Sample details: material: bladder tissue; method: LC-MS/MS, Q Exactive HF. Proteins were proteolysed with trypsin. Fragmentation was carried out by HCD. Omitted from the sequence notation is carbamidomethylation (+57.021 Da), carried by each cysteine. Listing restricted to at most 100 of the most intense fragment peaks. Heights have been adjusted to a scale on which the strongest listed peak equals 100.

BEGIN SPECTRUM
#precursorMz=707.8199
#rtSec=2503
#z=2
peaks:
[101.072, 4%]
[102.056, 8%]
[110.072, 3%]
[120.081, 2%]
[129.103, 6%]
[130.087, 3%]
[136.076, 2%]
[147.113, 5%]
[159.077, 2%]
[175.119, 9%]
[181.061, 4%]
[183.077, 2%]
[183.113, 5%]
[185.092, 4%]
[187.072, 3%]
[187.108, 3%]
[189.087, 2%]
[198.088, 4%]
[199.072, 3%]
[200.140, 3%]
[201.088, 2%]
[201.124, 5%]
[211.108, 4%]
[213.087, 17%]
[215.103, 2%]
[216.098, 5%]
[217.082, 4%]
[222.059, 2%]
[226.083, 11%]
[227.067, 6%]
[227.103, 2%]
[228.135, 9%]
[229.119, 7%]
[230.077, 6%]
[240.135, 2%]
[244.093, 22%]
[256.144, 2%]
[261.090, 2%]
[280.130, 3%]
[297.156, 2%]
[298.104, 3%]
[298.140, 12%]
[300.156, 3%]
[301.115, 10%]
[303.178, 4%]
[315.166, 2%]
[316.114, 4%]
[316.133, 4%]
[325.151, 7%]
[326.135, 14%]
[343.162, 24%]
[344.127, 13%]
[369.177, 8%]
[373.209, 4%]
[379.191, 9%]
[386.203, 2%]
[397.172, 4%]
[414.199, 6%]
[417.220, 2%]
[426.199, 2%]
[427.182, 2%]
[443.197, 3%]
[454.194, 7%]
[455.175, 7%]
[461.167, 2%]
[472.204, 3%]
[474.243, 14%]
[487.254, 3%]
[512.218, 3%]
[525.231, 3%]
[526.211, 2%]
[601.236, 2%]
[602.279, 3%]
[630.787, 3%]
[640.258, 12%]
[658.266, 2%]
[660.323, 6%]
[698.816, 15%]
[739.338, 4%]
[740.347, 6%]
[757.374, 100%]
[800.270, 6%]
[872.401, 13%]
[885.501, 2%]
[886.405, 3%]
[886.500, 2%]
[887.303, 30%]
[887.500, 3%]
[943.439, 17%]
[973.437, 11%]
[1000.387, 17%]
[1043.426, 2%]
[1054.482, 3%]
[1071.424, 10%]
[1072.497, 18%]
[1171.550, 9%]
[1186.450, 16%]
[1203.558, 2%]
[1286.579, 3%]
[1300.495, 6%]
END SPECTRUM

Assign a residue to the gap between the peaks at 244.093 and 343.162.
The observed gap, 99.069, agrees with the residue mass of valine (V), 99.068.

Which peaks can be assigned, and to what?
{"175.119": "y1 +R", "303.178": "y2 +Q", "417.220": "y3 +N", "474.243": "y4 +G", "660.323": "y5 +W", "757.374": "y6 +P", "379.191": "y6^2", "872.401": "y7 +D", "943.439": "y8 +A", "1171.550": "y10 +VE", "1286.579": "y11 +D", "244.093": "b2 +QD", "343.162": "b3 +V", "472.204": "b4 +E", "658.266": "b6 +AD", "740.347": "y6-NH3", "226.083": "b2-H2O", "227.067": "b2-NH3", "325.151": "b3-H2O", "326.135": "b3-NH3", "454.194": "b4-H2O", "455.175": "b4-NH3", "525.231": "b5-H2O", "526.211": "b5-NH3", "640.258": "b6-H2O", "101.072": "a1", "216.098": "a2", "315.166": "a3", "698.816": "precursor-H2O^2", "159.077": "internal AD-CO", "183.077": "internal EA-H2O", "185.092": "internal DP-CO", "187.072": "internal AD", "187.108": "internal DV-CO", "201.088": "internal EA", "201.124": "internal VE-CO", "211.108": "internal VE-H2O", "213.087": "internal DP", "215.103": "internal DV", "229.119": "internal VE", "298.104": "internal EAD-H2O", "300.156": "internal VEA", "316.114": "internal EAD", "102.056": "Imm-E"}

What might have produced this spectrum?
QDVEADPWGNQR 99%

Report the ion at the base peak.
The peak at m/z 757.374 is y6: the last 6 residues (PWGNQR), charge 1+.

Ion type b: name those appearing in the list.
b2, b3, b4 and b6.

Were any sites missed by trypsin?
No, none.

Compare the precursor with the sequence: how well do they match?
By calculation the m/z is 707.8209, which means an error of -1.5 ppm.